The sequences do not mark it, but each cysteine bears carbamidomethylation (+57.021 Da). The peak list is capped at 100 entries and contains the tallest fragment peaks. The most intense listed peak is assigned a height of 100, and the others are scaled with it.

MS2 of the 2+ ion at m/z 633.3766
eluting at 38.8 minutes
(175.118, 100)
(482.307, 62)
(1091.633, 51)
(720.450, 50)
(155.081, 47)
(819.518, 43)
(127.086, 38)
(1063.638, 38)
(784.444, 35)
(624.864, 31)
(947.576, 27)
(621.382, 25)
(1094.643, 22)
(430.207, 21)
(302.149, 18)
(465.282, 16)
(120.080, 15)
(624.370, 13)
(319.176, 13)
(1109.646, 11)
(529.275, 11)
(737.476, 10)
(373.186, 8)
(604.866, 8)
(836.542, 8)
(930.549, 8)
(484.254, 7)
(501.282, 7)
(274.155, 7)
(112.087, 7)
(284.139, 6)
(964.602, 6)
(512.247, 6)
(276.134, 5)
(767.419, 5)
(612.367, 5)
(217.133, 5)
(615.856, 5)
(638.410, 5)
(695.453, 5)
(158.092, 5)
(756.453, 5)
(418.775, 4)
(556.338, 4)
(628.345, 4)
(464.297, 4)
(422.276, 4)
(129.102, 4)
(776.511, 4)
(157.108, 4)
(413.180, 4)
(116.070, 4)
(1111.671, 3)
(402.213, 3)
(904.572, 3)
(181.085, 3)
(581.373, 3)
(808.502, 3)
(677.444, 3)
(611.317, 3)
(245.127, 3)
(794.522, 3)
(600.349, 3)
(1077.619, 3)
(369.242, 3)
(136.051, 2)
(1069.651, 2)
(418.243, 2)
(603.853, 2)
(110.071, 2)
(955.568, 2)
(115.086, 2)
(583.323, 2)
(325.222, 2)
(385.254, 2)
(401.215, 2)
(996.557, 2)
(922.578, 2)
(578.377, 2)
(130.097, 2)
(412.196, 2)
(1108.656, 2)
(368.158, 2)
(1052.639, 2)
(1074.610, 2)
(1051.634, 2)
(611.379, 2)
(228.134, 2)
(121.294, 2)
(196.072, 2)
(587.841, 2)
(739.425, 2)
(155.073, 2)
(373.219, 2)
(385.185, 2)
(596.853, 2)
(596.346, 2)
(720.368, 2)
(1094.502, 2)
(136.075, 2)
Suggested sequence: GPFQVVRPPLR, confident
Mods: none; Elemental formula: C59H96N18O13; Mass error: -1.4 ppm; Share of listed intensity explained: 85%; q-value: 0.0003; Precursor neutral mass: 1264.739 Da; Order not fixed by the main ion series: P9-L10
Annotation:
imm R-NH3: 112.087
imm F: 120.080
a2: 127.086
b2: 155.081
y1-H2O: 157.108
y1-NH3: 158.092
y1: 175.118
internal-PF-CO: 217.133
internal-QV: 228.134
internal-PF: 245.127
a3: 274.155
internal-FQ: 276.134
b3-H2O: 284.139
b3: 302.149
y6++: 369.242
internal-PFQ: 373.186
y3: 385.254
a4: 402.213
b4-H2O: 412.196
b4-NH3: 413.180
y7++: 418.775
b4: 430.207
y4-H2O: 464.297
y4-NH3: 465.282
y4: 482.307
a5: 501.282
b5-NH3: 512.247
b5: 529.275
y9++: 556.338
y10-NH3++: 596.346
y10-NH3++ iso1: 596.853
a6: 600.349
y10++: 604.866
b6-NH3: 611.317
y5-NH3: 621.382
p-H2O++: 624.370
p-NH3++: 624.864
b6: 628.345
y5: 638.410
y6-NH3: 720.450
y6: 737.476
a7: 756.453
b7-NH3: 767.419
b7: 784.444
y7-NH3: 819.518
y7: 836.542
y8-NH3: 947.576
y8: 964.602
a10: 1063.638
b10-NH3: 1074.610
b10: 1091.633
y9-NH3: 1094.643
y9: 1111.671

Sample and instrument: Alkaline extraction (pH 12.5), acid precipitation (pH 4.5), resolubilization at pH 7.2, 3 kDa ultrafiltration; DTT/IAA, S-trap trypsin digestion; nanoLC C18 100-min gradient, Orbitrap Exploris 480 DDA. The digesting enzyme was trypsin. Tandem mass spectra were obtained on Orbitrap Exploris 480 by means of HCD fragmentation.